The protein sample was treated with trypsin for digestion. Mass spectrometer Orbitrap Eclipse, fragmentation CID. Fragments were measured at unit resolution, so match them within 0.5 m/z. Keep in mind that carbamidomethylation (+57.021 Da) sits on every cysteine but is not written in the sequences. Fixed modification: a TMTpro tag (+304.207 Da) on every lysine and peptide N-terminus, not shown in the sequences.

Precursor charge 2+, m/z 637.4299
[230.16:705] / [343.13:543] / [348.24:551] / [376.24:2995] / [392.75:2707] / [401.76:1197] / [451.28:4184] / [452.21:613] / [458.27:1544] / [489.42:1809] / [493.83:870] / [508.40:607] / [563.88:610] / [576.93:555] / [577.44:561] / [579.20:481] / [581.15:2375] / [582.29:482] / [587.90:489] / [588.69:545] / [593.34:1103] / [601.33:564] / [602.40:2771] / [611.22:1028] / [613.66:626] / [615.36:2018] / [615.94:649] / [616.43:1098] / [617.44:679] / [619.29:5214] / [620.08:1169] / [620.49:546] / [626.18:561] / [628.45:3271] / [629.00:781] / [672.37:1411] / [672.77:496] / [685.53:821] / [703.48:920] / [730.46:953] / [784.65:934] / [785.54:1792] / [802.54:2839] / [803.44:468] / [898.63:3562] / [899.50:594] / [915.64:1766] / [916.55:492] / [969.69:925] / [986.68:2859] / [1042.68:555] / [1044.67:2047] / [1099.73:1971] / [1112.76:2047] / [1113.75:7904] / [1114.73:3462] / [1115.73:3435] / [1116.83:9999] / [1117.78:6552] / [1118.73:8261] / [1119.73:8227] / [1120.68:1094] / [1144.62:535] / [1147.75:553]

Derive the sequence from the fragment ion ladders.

A neutral mass of 1272.845 Da follows from the precursor at m/z 637.4299 with charge 2+.

In the y series, reading runs from the C-terminus and begins at water plus a proton (19.018):
y ion 672.37: +653.35 = residues not identified by this step
y ion 785.54: +113.17 = L/I
y ion 898.63: +113.09 = L/I
MH+ exceeds the last y ion by 375.22, corresponding to A with the terminal +304.21

Take a proton (1.007) as the start and read the b series from the N-terminus:
b1 376.24: +375.23 = A with the terminal +304.21
b2 489.42: +113.18 = L/I
b3 602.40: +112.98 = L/I
b4 703.48: +101.08 = T
b5 802.54: +99.06 = V
b6 915.64: +113.10 = L/I
b7 986.68: +71.04 = A
b8 1099.73: +113.05 = L/I
Delta (MH+ - H2O - last b): 156.11 = R

Sequence matched: ALLTVLALR (theoretical mass 1272.845 Da). Note that the steps do not separate L from I.

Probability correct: 99%
Marked peaks:
ion	m/z
y6	672.37
y7 +L	785.54
y8 +L	898.63
b1 +A	376.24
b2 +L	489.42
b3 +L	602.40
b4 +T	703.48
b5 +V	802.54
b6 +L	915.64
b7 +A	986.68
b8 +L	1099.73
b4-H2O	685.53
a1	348.24
parent-H2O++	628.45
b5 isotope	803.44
y8 isotope	899.50
b6 isotope	916.55